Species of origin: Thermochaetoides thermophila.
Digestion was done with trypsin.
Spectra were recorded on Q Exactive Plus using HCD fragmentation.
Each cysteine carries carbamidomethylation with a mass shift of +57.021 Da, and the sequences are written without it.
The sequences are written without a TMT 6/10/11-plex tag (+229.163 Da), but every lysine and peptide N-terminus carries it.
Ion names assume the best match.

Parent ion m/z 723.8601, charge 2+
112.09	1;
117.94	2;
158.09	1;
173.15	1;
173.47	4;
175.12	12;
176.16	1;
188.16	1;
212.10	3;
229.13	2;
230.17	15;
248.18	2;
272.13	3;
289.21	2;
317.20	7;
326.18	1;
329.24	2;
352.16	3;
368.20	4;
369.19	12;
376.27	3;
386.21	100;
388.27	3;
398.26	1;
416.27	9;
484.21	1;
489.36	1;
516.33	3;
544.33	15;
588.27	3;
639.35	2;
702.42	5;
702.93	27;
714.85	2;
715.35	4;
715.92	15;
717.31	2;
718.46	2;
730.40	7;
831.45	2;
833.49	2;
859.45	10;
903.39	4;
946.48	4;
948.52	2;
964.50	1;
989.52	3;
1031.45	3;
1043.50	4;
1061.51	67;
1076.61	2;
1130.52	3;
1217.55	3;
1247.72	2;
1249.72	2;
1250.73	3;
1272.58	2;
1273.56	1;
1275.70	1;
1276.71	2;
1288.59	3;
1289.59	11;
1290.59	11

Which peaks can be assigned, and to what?
175.12  y1
386.21  y3
588.27  y5
717.31  y6
903.39  y7
1031.45  y8
1130.52  y9
317.20  b1
416.27  b2
544.33  b3
730.40  b4
859.45  b5
946.48  b6
1061.51  b7
158.09  y1-NH3
272.13  y2-NH3
368.20  y3-H2O
369.19  y3-NH3
484.21  y4-NH3
398.26  b2-H2O
1043.50  b7-H2O
289.21  a1
388.27  a2
516.33  a3
831.45  a5
714.85  precursor-H2O^2+
715.35  precursor-NH3^2+
212.10  internal PN
112.09  imm R-NH3
230.17  whole tag

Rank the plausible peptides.
SVQWESDPNR
Reliability: 99%

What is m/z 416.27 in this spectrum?
The annotation at m/z 416.27 is b2, which stands for the first 2 residues (SV), charge 1+.

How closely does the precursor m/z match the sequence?
Error -3.1 ppm vs. calculated m/z 723.8624.

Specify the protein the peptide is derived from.
Glucoamylase (CTHT_0002240, G0RZA2, Chaetomium thermophilum), residues 638 to 647.

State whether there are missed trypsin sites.
No missed sites.